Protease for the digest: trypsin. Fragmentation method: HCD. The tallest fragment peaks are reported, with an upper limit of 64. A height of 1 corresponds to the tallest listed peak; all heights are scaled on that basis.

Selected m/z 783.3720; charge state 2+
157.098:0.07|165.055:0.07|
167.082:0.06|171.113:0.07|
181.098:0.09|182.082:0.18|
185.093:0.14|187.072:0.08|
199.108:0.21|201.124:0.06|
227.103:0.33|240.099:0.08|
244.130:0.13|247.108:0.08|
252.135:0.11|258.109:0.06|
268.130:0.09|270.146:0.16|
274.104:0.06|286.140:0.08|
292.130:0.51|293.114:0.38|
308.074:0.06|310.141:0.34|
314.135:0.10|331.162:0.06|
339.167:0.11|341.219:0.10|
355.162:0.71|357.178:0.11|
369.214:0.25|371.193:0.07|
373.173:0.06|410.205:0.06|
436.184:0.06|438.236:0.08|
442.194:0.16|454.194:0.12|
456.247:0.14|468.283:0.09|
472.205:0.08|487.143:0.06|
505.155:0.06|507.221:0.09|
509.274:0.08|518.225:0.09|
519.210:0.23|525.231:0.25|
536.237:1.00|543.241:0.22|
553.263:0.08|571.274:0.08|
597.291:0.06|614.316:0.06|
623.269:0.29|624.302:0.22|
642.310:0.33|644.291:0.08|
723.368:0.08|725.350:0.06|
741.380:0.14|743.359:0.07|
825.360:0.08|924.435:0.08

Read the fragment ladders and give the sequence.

The uncharged mass of the precursor at m/z 783.3720 (2+) is 1564.729 Da.

Stepping through the y ions from the C-terminus, beginning from water plus a proton (19.018):
y1 182.082: +163.064 = Y
y2 310.141: +128.059 = Q
y4 536.237: +226.096 = tentatively E + P, order unknown
y5 623.269: +87.032 = S
y7 825.360: +202.091 = tentatively A + M, or C + V, or T + T, order unknown
y8 924.435: +99.075 = V
Final y -> MH+: 641.30 = a stretch of undetermined residues

Start at 1.007 (a proton) and follow the b series from the N-terminus:
b(n) 187.072: +186.065 = tentatively W, or A + D, or E + G, order unknown
b(n) 274.104: +87.032 = S
b(n) 472.205: +198.101 = tentatively P + T, order unknown
b(n) 543.241: +71.036 = A
b(n) 642.310: +99.069 = V
b(n) 741.380: +99.070 = V

Combined: {186.065}S{198.101}AVV{202.091}S{226.096}QY. These steps give only the mass of each gap.

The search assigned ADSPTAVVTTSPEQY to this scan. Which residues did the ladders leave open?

- AD: calculated 186.064, observed 186.065
- PT: calculated 198.100, observed 198.101
- TT: calculated 202.095, observed 202.091
- PE: calculated 226.095, observed 226.096
Whole peptide: calculated 1564.726 Da, measured 1564.729.

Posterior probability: 99%
Peak identities: y(4) 536.237, internal-PEQ 355.162, y(2)-H2O 292.130, y(2)-NH3 293.114, y(2) 310.141, internal-PE 227.103, b(7) 642.310, y(5) 623.269, internal-PTAV 369.214, b(6)-H2O 525.231, y(4)-NH3 519.210, b(7)-H2O 624.302, b(6) 543.241, internal-PT 199.108, y(1) 182.082, internal-PTA 270.146, internal-SPEQ 442.194, b(8) 741.380, internal-SP 185.093, b(5)-H2O 454.194, internal-SPTA 357.178, internal-PTA-H2O 252.135, internal-SPE 314.135, internal-PT-H2O 181.098, internal-PTAVV 468.283, y(4)-H2O 518.225, internal-SPT-H2O 268.130, b(8)-H2O 723.368, y(7) 825.360, internal-EQ-H2O 240.099, y(8) 924.435, b(5) 472.205, b(2) 187.072, internal-SPT 286.140, internal-AV 171.113, internal-SP-CO 157.098, b(3) 274.104, a(7) 614.316, internal-EQ 258.109, internal-VT 201.124, internal-SP-H2O 167.082